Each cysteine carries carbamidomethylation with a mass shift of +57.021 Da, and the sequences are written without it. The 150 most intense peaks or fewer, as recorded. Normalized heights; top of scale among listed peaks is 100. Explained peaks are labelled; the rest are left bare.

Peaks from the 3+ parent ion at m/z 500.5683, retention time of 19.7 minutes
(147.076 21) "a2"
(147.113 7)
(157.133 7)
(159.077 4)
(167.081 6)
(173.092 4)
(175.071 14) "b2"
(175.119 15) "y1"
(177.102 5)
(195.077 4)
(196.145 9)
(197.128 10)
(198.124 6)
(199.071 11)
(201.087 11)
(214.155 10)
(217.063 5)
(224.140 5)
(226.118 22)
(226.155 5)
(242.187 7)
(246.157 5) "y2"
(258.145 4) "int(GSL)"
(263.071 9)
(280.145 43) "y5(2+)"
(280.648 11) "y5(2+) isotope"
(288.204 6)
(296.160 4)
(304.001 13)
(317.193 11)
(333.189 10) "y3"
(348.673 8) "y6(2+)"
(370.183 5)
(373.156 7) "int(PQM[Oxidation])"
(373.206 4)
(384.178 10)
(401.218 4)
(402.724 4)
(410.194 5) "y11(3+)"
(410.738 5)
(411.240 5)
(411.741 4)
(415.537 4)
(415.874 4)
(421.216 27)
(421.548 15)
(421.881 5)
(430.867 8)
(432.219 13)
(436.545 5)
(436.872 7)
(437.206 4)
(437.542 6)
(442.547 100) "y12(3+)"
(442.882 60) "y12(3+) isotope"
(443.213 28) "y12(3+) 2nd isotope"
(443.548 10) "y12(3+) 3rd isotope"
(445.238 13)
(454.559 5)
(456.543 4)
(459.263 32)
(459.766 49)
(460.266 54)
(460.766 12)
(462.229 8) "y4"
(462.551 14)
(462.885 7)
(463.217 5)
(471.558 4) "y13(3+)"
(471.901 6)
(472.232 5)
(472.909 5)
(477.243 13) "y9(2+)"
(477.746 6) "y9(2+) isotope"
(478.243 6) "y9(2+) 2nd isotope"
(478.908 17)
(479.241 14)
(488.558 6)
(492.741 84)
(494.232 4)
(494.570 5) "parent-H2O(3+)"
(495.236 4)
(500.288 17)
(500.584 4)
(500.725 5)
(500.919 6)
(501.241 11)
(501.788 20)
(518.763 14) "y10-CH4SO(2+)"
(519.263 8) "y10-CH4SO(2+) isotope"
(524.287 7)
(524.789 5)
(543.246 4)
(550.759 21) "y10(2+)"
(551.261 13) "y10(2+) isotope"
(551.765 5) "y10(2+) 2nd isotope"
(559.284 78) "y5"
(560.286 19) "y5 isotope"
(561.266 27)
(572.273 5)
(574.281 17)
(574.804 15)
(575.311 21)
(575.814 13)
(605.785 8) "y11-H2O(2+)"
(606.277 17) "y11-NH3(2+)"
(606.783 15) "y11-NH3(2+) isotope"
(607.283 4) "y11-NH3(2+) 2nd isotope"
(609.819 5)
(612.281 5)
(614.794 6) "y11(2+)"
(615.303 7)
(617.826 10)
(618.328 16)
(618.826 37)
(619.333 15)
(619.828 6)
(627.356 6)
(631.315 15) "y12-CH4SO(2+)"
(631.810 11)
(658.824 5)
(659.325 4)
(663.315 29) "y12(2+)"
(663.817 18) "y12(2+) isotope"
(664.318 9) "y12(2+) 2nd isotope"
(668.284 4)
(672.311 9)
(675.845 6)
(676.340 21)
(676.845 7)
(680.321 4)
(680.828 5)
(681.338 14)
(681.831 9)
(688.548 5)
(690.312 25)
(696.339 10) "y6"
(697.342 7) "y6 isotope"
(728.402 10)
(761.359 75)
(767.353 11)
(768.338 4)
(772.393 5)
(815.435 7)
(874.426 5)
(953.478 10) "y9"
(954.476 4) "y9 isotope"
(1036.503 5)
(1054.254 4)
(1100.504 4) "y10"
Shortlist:
* SSPQM[Oxidation]GSLHPESAR	99%
PTMs: oxidation on M5
Chemical formula: C60H98N20O23S
Calculated mass: 1498.6834 Da
Matched intensity: 37%
Backbone bonds with an ion: 11 of 13
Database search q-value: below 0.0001
Neutral mass: 1498.683 Da

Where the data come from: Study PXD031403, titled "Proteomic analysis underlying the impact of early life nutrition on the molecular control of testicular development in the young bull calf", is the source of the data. The sample under study is from Bos taurus. Recorded for this sample: material: testes parenchyma. The digestion used trypsin. The mass spectrometer used was Q Exactive, with HCD as the fragmentation method.